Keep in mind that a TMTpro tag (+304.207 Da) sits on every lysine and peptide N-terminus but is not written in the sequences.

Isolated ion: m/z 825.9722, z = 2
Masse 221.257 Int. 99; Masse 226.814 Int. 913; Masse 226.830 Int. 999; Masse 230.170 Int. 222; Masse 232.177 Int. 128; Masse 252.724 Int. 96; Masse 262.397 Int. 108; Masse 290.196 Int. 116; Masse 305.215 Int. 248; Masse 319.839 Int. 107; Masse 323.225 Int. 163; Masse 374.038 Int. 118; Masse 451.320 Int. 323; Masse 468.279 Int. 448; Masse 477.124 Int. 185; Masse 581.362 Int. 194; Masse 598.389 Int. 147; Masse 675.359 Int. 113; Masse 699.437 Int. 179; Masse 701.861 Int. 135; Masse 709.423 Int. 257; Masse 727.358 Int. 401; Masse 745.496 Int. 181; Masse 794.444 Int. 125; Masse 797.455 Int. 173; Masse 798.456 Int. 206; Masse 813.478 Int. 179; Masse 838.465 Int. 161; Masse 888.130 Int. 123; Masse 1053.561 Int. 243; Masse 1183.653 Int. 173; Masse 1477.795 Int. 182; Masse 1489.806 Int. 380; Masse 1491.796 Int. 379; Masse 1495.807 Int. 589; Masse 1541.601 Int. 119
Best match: YLQEGGTFK
ID confidence: confident, 99%
Modifications: only the fixed ones
Backbone bonds with an ion: 7 of 8
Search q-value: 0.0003
Observed mass: 1649.930 Da
Stretches of unproven order: none
Matched peaks: 305.22 (tag ion), 451.32 (y1+), 468.28 (b1+), 581.36 (b2+), 598.39 (y2+), 699.44 (y3+), 709.42 (b3+), 813.48 (y5+), 838.47 (b4+), 1053.56 (b7+), 1183.65 (y8+)

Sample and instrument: The peptides come from proteins digested with trypsin. Instrument for these spectra: Orbitrap Fusion Lumos.